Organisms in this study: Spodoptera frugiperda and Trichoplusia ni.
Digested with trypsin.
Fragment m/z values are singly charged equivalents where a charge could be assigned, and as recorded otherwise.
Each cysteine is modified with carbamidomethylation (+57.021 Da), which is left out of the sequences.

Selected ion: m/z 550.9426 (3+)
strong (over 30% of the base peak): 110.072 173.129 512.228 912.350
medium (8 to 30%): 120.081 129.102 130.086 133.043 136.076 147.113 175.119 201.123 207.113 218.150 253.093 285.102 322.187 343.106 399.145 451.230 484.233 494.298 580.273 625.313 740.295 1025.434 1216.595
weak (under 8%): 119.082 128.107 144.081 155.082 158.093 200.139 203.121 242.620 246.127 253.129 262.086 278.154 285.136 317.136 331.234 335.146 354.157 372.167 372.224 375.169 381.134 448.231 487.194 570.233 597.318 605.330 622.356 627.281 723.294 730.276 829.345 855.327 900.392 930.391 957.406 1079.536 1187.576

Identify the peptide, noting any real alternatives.
SLSFHDENVQYLAK
Confidence: 0.99
Also possible: none close

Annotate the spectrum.
- y1 +K, 147.113
- y2 +A, 218.150
- y3 +L, 331.234
- y4 +Y, 494.298
- y5 +Q, 622.356
- y9, 1079.536
- y10 +H, 1216.595
- y12³⁺ +SF, 484.233
- b2 +SL, 201.123
- b8, 930.391
- y1-H2O, 129.102
- y1-NH3, 130.086
- y2-H2O, 200.139
- y5-NH3, 605.330
- a2, 173.129
- internal-SFH-H2O, 354.157
- internal-SFH, 372.167
- internal-SFHD, 487.194
- imm H, 110.072
- imm F, 120.081
- imm Y, 136.076